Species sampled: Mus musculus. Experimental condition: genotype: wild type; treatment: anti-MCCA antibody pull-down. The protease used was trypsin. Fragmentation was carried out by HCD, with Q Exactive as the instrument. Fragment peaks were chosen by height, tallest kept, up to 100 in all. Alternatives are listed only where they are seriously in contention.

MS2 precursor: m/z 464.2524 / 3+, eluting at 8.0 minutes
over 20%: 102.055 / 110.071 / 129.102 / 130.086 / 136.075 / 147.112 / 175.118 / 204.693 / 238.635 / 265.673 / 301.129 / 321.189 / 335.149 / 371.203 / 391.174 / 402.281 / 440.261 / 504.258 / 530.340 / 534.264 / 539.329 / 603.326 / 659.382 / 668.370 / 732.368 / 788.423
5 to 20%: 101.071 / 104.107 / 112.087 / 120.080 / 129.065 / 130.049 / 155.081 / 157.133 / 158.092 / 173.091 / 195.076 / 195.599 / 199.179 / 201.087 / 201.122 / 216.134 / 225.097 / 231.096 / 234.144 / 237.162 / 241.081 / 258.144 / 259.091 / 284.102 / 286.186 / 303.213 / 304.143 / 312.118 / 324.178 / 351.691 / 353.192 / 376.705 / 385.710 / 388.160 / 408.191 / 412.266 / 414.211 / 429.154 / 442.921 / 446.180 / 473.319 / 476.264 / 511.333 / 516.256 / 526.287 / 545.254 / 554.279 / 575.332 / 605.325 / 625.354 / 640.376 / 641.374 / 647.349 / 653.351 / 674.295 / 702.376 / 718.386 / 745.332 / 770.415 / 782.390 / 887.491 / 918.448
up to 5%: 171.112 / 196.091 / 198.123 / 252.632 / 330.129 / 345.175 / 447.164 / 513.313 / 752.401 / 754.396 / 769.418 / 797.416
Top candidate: RM(ox)SLVEEGAVKR (prob. 0.99)
Modified residues: oxidation on M2; Chemical formula: C57H103N19O19S; Mass error: -3.2 ppm; Share of listed intensity explained: 51%; Observed mass: 1389.735 Da; Stretches of unproven order: R1-M2
Ion assignments: imm E = 102.055, imm R-NH3 = 112.087, y1-NH3 = 158.092, y1 = 175.118, b3 2+ = 196.091, y4 2+ = 237.162, b4 2+ = 252.632, y5 2+ = 265.673, y2-NH3 = 286.186, y2 = 303.213, b2 = 304.143, y6-H2O 2+ = 321.189, y7-H2O 2+ = 385.710, b3 = 391.174, y3 = 402.281, b4-CH4SO = 440.261, precursor-CH4SO 3+ = 442.921, y4 = 473.319, a4 = 476.264, b4 = 504.258, y5-NH3 = 513.313, y5 = 530.340, b5-CH4SO = 539.329, a5 = 575.332, b5 = 603.326, y6-H2O = 641.374, y6 = 659.382, b6-CH4SO = 668.370, b6 = 732.368, y7-H2O = 770.415, y7 = 788.423, b7-CH4SO = 797.416, y8 = 887.491